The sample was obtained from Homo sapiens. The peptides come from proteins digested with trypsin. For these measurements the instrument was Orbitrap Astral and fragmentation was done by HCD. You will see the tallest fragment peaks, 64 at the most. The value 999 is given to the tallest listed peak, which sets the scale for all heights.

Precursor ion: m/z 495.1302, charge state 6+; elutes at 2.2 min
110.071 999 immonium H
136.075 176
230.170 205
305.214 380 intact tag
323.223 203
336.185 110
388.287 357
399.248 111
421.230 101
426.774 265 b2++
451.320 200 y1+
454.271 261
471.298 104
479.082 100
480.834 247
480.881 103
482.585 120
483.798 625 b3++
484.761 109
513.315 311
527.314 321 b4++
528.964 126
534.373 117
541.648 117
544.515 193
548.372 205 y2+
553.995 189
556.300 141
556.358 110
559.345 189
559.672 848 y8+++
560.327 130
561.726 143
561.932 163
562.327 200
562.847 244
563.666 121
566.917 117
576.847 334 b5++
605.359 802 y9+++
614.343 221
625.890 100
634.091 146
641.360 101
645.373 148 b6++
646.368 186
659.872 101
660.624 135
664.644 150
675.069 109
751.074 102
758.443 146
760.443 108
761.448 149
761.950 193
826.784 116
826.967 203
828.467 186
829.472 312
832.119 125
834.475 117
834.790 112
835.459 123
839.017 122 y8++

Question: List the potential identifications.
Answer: [+304.2071]-K[+304.2071]DNSVHWERPQK[+304.2071]PK[+304.2071] (prob. 99%)

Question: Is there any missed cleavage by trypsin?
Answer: 1, namely after K1.

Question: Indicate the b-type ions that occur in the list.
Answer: b2, b3, b4, b5 and b6.

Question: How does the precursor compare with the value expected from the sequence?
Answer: The calculated m/z equals 495.1307; accordingly, the error equals -1.0 ppm.

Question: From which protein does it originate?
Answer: Alpha-2-macroglobulin (A2M, P01023), residues 1177 to 1190.